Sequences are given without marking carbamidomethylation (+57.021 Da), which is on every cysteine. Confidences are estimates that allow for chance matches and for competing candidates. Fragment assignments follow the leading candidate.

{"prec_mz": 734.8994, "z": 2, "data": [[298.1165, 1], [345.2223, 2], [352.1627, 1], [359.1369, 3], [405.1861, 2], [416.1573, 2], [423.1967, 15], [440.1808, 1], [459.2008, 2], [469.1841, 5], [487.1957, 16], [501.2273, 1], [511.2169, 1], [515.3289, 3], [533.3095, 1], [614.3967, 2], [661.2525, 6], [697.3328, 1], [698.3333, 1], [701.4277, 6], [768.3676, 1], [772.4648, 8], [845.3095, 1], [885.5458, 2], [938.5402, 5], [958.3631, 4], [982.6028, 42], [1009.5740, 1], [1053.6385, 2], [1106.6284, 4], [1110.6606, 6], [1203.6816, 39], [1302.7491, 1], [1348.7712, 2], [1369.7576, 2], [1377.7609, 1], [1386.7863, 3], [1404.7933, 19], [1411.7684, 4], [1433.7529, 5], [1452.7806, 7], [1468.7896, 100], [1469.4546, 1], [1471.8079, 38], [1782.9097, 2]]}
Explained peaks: 345.2223: y(3), 515.3289: y(5), 614.3967: y(6), 701.4277: y(7), 772.4648: y(8), 885.5458: y(9), 982.6028: y(10), 1053.6385: y(11), 1110.6606: y(12), 1411.7684: y(15), 359.1369: b(4), 416.1573: b(5), 487.1957: b(6), 697.3328: b(8), 768.3676: b(9), 352.1627: b(5)-CH4SO, 423.1967: b(6)-CH4SO, 469.1841: b(6)-H2O, 459.2008: a(6), 1468.7896: precursor
Possible peptides: {"GPGM[+15.9949]GAPLASVAVVAR": "99%"}
Modifications: oxidation on M4 | Calculated mass: 1467.7868 Da | Precursor error: -1.7 ppm | Intensity explained: 60% | Bond coverage: 10 of 15 | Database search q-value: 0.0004 | Organism: Mus musculus | Neutral mass: 1467.784 Da

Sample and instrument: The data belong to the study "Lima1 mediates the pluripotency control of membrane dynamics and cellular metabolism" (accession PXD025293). Species of origin: Mus musculus. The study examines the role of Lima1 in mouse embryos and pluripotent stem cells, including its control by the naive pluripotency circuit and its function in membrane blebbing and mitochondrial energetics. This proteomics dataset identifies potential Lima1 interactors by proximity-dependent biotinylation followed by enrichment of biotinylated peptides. Sample details: treatment: proximity-dependent biotinylation of Lima1 interactors; extract: anti-biotin antibody enrichment of biotinylated peptides. Cleavage enzyme: trypsin. Tandem mass spectra were obtained on timsTOF Pro. Peaks come from MaxQuant's processed lists, in which most multiply charged fragments are given as 1+.